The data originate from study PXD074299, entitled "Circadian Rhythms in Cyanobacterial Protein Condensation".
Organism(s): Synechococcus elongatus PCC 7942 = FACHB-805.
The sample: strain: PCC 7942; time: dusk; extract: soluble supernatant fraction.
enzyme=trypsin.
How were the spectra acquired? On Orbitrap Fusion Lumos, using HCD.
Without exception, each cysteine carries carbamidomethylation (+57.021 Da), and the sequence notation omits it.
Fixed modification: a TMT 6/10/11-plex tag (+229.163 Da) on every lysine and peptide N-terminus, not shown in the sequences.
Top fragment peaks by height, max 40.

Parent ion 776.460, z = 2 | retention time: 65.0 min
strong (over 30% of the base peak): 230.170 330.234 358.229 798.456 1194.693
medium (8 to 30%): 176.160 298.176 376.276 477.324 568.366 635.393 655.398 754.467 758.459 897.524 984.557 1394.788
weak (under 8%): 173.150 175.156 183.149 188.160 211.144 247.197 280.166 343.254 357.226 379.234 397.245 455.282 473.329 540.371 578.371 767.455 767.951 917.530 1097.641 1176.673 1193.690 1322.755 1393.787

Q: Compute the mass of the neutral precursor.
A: By the relation M = (m/z − 1.00728) × 2, M is 1550.905 Da.

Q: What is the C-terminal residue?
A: It is lysine (K).

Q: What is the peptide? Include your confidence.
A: QPLSVYGTTK (0.99)

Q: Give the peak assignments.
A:
| m/z | ion |
|---|---|
| 183.149 | internal PL-CO |
| 211.144 | internal PL |
| 230.170 | whole tag |
| 280.166 | internal PLS-H2O |
| 298.176 | internal PLS |
| 330.234 | a(1) |
| 358.229 | b(1) |
| 376.276 | y(1) |
| 397.245 | internal PLSV |
| 455.282 | b(2) |
| 477.324 | y(2) |
| 540.371 | a(3) |
| 568.366 | b(3) |
| 578.371 | y(3) |
| 635.393 | y(4) |
| 655.398 | b(4) |
| 754.467 | b(5) |
| 767.455 | precursor-H2O++ |
| 767.951 | precursor-NH3++ |
| 798.456 | y(5) |
| 897.524 | y(6) |
| 917.530 | b(6) |
| 984.557 | y(7) |
| 1097.641 | y(8) |
| 1194.693 | y(9) |

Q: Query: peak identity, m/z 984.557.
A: m/z 984.557 is y(7): the last 7 residues (SVYGTTK), charge 1+.